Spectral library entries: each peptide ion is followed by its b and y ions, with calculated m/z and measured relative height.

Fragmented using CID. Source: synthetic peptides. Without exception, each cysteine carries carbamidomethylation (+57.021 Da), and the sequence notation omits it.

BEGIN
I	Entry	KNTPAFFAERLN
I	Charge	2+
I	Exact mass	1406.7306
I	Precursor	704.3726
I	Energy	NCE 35
m/e,INTENSITY,annotation
243.145,9,b2
246.145,1,y2
330.179,1,b6++
344.193,13,b3
402.246,10,y3
403.713,1,b7++
439.232,1,b8++
441.246,1,b4
448.735,1,y7++
484.253,1,y8++
503.753,1,b9++
512.283,3,b5
531.289,8,y4
532.780,17,y9++
581.804,10,b10++
583.304,9,y10++
602.326,18,y5
638.346,59,b11++
640.325,9,y11++
659.351,6,b6
749.394,29,y6
806.420,4,b7
877.457,3,b8
896.462,19,y7
967.500,9,y8
1006.499,10,b9
1064.552,100,y9
1162.600,1,b10
1165.600,28,y10
1275.684,1,b11
1279.643,38,y11
END

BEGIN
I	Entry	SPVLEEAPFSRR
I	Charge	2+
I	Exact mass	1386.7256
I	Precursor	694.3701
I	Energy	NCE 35
m/e,INTENSITY,annotation
284.160,14,b3
331.220,3,y2
367.209,6,y6++
397.245,9,b4
418.252,6,y3
431.730,15,y7++
496.251,5,y8++
526.287,16,b5
552.793,13,y9++
565.320,18,y4
602.328,28,y10++
607.314,8,b11++
650.854,19,y11++
655.330,31,b6
662.373,100,y5
726.367,9,b7
733.410,51,y6
823.420,7,b8
862.453,13,y7
970.488,4,b9
991.496,2,y8
1057.520,3,b10
1104.580,5,y9
1203.648,3,y10
1213.621,23,b11
END

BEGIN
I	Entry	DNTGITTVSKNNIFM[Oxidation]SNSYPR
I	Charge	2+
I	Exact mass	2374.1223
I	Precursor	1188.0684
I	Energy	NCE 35
m/e,INTENSITY,annotation
331.125,1,b3
388.146,1,b4
435.235,3,y3
501.230,3,b5
509.264,1,b10++
522.267,6,y4
566.286,1,b11++
602.278,2,b6
623.307,1,b12++
636.310,7,y5
703.326,2,b7
723.342,19,y6
743.859,1,y12++
753.383,1,b14++
787.375,4,y13++
802.394,3,b8
870.377,9,y7
870.417,9,b16++
887.433,7,y15++
889.426,3,b9
927.439,1,b17++
937.957,8,y16++
994.499,4,y17++
1017.446,27,y8
1017.521,27,b10
1023.010,9,y18++
1052.486,1,b19++
1073.533,12,y19++
1101.013,2,b20++
1130.555,100,y20++
1131.564,39,b11
1244.573,14,y10
1245.607,13,b12
1358.616,42,y11
1358.691,42,b13
1486.711,13,y12
1505.759,4,b14
1573.743,53,y13
1652.795,1,b15
1672.811,9,y14
1739.827,1,b16
1773.859,7,y15
1853.870,1,b17
1874.906,8,y16
1940.902,1,b18
1987.991,1,y17
END

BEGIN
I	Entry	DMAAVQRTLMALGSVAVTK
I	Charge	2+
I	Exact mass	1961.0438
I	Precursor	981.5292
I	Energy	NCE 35
m/e,INTENSITY,annotation
318.112,4,b3
347.229,7,y3
389.149,11,b4
418.266,8,y4
423.258,19,y9++
488.217,10,b5
517.334,8,y5
545.320,9,y11++
559.278,14,b10++
594.797,11,b11++
604.366,6,y6
651.339,16,b12++
661.388,15,y7
673.895,20,y13++
679.850,8,b13++
723.366,21,b14++
772.377,13,b7
774.472,23,y8
787.458,18,y15++
808.418,14,b16++
845.509,74,y9
857.953,36,b17++
858.495,36,y17++
873.425,16,b8
908.476,34,b18++
924.016,100,y18++
986.509,8,b9
1089.634,18,y11
1117.549,31,b10
1188.586,33,b11
1190.681,9,y12
1301.670,26,b12
1346.782,10,y13
1358.692,9,b13
1445.724,8,b14
1474.841,8,y14
1544.792,12,b15
1573.909,5,y15
1615.829,12,b16
1644.947,1,y16
1714.898,14,b17
1715.984,9,y17
1815.946,21,b18
END

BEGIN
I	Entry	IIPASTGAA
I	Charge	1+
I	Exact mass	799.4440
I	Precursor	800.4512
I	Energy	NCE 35
m/e,INTENSITY,annotation
227.175,1,b2
319.161,1,y4
324.228,1,b3
395.265,1,b4
406.193,2,y5
477.230,1,y6
482.297,2,b5
574.283,100,y7
583.345,4,b6
640.366,5,b7
687.367,1,y8
711.404,35,b8
END